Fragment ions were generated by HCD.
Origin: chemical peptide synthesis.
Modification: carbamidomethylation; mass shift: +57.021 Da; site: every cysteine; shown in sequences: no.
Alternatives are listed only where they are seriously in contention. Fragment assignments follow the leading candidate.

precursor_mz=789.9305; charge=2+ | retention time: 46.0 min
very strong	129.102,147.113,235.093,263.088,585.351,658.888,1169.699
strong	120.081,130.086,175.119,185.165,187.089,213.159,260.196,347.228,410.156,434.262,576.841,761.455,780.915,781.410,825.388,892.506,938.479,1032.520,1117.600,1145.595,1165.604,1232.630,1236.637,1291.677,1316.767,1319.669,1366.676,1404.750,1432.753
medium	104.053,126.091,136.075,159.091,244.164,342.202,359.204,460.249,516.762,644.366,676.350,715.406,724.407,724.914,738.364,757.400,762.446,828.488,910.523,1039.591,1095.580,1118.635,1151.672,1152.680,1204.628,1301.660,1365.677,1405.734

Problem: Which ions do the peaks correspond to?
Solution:
104.053 → immonium M
120.081 → immonium F
129.102 → y1-H2O
130.086 → y1-NH3
147.113 → y1
235.093 → a2
260.196 → y2
263.088 → b2
347.228 → y3
410.156 → b3
434.262 → y4
516.762 → b9²⁺
576.841 → y11-NH3²⁺
585.351 → y11²⁺
658.888 → y12²⁺
715.406 → y7-NH3
724.407 → y13²⁺
724.914 → y13²⁺+i
780.915 → p-H2O²⁺
781.410 → p-NH3²⁺
1032.520 → b9
1117.600 → a10
1145.595 → b10
1151.672 → y11-H2O
1152.680 → y11-NH3
1169.699 → y11
1204.628 → a11
1232.630 → b11
1301.660 → b12-H2O
1316.767 → y12
1319.669 → b12
1404.750 → a13
1432.753 → b13

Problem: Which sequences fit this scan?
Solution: MMFPLARNALSSLK (0.99)

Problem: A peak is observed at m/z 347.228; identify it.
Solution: The signal at m/z 347.228 corresponds to y3, namely the last 3 residues (SLK), charge 1+.

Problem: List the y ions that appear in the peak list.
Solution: y1, y2, y3, y4, y11, y12 and y13.